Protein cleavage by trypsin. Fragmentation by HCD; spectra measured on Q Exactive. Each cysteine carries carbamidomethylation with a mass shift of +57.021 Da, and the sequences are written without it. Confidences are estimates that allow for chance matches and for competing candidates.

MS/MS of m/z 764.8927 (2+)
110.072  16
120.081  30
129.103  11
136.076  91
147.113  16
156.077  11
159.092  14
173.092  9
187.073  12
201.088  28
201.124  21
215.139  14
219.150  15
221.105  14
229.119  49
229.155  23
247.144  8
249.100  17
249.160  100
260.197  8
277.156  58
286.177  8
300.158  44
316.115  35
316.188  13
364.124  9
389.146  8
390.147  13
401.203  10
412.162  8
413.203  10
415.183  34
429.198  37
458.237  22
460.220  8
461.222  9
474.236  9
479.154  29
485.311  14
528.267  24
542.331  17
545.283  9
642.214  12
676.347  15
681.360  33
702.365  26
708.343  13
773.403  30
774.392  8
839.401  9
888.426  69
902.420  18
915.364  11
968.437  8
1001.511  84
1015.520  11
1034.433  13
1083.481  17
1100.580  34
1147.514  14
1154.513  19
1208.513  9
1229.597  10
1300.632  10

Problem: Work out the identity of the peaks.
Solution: y(1) 147.113 | y(2) 260.197 | y(4) 485.311 | y(5) 542.331 | y(6) 702.365 | y(7) 773.403 | y(8) 888.426 | y(9) 1001.511 | y(10) 1100.580 | y(13)++ 708.343 | b(2) 229.119 | b(3) 300.158 | b(4) 429.198 | b(5) 528.267 | y(1)-H2O 129.103 | a(2) 201.124 | a(4) 401.203 | int DAE 316.115 | int DAEV 415.183

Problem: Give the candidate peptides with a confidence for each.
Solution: IDAEVLDACGPQLK (confidence 0.99)

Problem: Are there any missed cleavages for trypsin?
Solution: Zero missed sites.